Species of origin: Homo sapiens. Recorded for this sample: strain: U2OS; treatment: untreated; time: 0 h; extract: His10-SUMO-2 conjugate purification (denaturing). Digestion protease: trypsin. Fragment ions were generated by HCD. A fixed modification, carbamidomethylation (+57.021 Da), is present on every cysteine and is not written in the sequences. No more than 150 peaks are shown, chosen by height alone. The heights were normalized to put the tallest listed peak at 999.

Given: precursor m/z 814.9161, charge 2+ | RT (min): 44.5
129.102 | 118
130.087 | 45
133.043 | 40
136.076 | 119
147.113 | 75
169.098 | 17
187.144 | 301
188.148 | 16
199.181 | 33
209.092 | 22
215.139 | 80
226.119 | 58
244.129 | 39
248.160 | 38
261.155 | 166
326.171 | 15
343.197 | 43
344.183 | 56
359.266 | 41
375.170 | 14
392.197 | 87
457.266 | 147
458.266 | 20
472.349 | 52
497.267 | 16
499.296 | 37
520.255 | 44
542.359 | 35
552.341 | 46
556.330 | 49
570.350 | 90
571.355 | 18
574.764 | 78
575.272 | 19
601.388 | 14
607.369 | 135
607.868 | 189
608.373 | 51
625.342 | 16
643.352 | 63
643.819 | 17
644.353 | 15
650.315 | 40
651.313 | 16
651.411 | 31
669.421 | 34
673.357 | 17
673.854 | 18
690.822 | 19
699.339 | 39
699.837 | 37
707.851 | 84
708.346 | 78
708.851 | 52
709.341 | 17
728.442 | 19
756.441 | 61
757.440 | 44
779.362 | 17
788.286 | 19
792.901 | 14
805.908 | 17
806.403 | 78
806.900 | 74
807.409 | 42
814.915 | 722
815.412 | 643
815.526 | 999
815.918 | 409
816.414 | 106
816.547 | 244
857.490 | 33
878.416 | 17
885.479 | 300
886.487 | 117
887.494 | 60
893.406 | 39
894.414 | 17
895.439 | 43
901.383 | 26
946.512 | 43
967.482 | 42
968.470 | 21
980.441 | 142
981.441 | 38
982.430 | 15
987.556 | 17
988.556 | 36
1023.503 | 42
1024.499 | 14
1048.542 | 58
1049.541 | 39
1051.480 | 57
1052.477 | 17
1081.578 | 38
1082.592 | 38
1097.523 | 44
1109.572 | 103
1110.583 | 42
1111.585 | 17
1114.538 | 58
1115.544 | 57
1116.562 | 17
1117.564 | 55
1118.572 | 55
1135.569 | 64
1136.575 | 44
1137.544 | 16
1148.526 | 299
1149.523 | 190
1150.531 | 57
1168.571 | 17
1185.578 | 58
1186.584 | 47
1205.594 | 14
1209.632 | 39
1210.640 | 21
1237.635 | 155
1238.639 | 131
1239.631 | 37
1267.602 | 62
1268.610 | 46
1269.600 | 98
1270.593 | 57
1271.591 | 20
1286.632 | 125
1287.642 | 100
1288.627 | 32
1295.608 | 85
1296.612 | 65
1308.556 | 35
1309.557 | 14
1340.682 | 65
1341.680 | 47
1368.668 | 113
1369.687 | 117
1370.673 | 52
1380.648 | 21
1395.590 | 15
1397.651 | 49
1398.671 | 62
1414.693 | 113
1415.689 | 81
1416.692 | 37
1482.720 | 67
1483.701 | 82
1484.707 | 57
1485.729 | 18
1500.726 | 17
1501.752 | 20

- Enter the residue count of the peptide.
  13 residues long.

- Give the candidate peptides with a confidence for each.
    TIQTAFRQYQMNK, confident, 99%

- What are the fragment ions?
  147.113 [y1 +K], 261.155 [y2 +N], 392.197 [y3 +M], 520.255 [y4 +Q], 967.482 [y7 +RQY], 1114.538 [y8 +F], 1185.578 [y9 +A], 1286.632 [y10 +T], 643.819 [y10^2+], 1414.693 [y11 +Q], 707.851 [y11^2+], 215.139 [b2 +TI], 343.197 [b3 +Q], 946.512 [b8], 1109.572 [b9 +Y], 1237.635 [b10 +Q], 1368.668 [b11 +M], 1482.720 [b12 +N], 129.102 [y1-H2O], 130.087 [y1-NH3], 244.129 [y2-NH3], 375.170 [y3-NH3], 1097.523 [y8-NH3], 1168.571 [y9-NH3], 1269.600 [y10-NH3], 1397.651 [y11-NH3], 699.339 [y11-NH3^2+], 326.171 [b3-NH3], 497.267 [b5-H2O], 187.144 [a2], 1081.578 [a9], 1209.632 [a10], 1340.682 [a11], 805.908 [p-H2O^2+], 806.403 [p-NH3^2+], 814.915 [p^2+], 136.076 [Imm-Y], 188.148 [a2 isotope], 699.837 [y11-NH3^2+ isotope], 708.346 [y11^2+ isotope], 708.851 [y11^2+ 2nd isotope], 806.900 [p-NH3^2+ isotope], 807.409 [p-NH3^2+ 2nd isotope], 815.412 [p^2+ isotope], 815.918 [p^2+ 2nd isotope], 816.414 [p^2+ 3rd isotope], 1110.583 [b9 isotope], 1111.585 [b9 2nd isotope], 1115.544 [y8 isotope], 1186.584 [y9 isotope], 1210.640 [a10 isotope], 1238.639 [b10 isotope], 1270.593 [y10-NH3 isotope], 1271.591 [y10-NH3 2nd isotope], 1287.642 [y10 isotope], 1341.680 [a11 isotope], 1415.689 [y11 isotope], 1416.692 [y11 2nd isotope]

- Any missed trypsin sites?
  1 altogether: after R7.

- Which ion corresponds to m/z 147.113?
  m/z 147.113: y1, the last residue (K), charge 1+.